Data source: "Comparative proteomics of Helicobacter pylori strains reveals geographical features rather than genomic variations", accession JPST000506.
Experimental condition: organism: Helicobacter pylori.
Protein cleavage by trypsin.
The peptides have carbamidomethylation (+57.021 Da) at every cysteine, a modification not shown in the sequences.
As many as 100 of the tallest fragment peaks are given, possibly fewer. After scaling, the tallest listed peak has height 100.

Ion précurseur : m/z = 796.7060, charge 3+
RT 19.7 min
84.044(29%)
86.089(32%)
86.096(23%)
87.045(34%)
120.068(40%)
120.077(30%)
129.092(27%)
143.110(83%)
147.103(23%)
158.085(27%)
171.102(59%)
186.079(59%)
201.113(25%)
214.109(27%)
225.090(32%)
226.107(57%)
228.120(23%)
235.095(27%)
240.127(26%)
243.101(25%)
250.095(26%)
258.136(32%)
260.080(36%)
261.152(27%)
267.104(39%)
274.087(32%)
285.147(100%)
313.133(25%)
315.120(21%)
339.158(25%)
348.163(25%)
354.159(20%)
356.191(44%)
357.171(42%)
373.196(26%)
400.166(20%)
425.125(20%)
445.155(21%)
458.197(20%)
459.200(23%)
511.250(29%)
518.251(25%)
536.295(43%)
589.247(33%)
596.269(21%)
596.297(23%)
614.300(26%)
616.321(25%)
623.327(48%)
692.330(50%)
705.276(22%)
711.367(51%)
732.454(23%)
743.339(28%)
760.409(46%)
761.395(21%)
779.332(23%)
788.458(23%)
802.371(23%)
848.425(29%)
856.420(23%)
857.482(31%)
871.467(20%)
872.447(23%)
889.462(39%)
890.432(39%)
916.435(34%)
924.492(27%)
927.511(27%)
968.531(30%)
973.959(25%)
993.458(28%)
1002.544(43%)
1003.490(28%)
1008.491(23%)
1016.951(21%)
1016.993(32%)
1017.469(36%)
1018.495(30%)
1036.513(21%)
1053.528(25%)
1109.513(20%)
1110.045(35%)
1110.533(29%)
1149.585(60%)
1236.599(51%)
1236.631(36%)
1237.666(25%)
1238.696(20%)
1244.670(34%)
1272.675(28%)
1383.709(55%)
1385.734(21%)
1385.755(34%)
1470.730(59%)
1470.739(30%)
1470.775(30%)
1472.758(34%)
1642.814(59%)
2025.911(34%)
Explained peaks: y6 (760.41) | y8 (1002.54) | y9 (1149.59) | y10 (1236.63) | y11 (1383.71) | y12 (1470.73) | y14 (1642.81) | y18^2+ (1016.95) | y20^2+ (1109.51) | b4 (356.19) | imm E-18 (84.04) | imm L/I (86.10)
Rank 1: AVNASDGMTASFSFLEHSFLEK (confidence 90%)
Modifications: none
Theoretical neutral mass: 2387.1104 Da
Precursor error: -5.9 ppm
Matched intensity: 15%
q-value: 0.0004
Taxon: Helicobacter pylori
Residues the ladder does not order: A1-V2, N3-A4, S5-M8, T9-A10, L15-E16, H17-K22